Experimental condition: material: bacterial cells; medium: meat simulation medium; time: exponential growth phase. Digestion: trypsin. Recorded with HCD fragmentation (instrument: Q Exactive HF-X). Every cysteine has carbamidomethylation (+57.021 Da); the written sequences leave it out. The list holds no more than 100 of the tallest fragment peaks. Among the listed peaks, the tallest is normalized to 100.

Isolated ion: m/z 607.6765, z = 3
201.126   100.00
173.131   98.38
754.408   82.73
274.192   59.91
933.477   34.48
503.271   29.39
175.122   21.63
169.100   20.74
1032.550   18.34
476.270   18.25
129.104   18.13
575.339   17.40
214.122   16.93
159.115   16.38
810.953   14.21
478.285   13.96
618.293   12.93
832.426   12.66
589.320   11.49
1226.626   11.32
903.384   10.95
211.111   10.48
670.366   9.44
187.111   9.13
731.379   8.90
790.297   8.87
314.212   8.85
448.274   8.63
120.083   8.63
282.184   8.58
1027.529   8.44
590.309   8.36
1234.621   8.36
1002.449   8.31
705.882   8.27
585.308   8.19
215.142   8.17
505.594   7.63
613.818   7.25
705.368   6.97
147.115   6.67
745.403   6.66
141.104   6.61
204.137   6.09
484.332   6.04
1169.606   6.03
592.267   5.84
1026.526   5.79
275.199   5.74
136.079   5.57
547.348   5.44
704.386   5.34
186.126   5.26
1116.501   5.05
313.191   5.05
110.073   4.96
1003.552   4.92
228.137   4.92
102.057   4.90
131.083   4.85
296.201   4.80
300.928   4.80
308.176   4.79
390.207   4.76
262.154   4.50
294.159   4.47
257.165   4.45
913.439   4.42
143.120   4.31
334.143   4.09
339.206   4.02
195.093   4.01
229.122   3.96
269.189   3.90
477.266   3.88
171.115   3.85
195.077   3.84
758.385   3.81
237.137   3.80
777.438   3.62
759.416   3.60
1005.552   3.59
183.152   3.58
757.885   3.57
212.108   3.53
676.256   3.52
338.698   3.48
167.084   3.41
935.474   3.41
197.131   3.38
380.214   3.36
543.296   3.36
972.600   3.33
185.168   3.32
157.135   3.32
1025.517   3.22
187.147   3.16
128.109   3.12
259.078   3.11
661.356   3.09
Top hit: SIIPAIGHVTTIDNDVR
P(correct): 99%
Molecular formula: C79H133N23O26
Monoisotopic mass: 1819.9792 Da
Share of listed intensity explained: 65%
Cleavages seen: 13 of 16
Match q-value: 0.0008
Taxon: Brochothrix thermosphacta
Observed mass: 1820.008 Da
Order taken from the database: S1-I2, D13-D15
Assigned peaks: y1 (175.122), y2 (274.192), y5 (618.293), y6 (731.379), y7 (832.426), y8 (933.477), y9 (1032.550), y10 (1169.606), y10++ (585.308), y11 (1226.626), y11++ (613.818), y12++ (670.366), y13++ (705.882), y14++ (754.408), y14+++ (503.271), y15++ (810.953), b2 (201.126), b3 (314.212), y2-NH3 (257.165), y12-H2O++ (661.356), y14-H2O++ (745.403), b3-H2O (296.201), a2 (173.131), int. PA-CO (141.104), int. IG-CO (143.120), int. PA (169.100), int. IG (171.115), int. TI-CO (187.147), int. GH (195.093), int. TI-H2O (197.131), int. TI (215.142), int. ID (229.122), int. HV (237.137), int. IPA (282.184), int. GHV (294.159), int. IGH (308.176), int. PAIG (339.206), int. PAIGH (476.270), int. PAIGHV (575.339), imm H (110.073)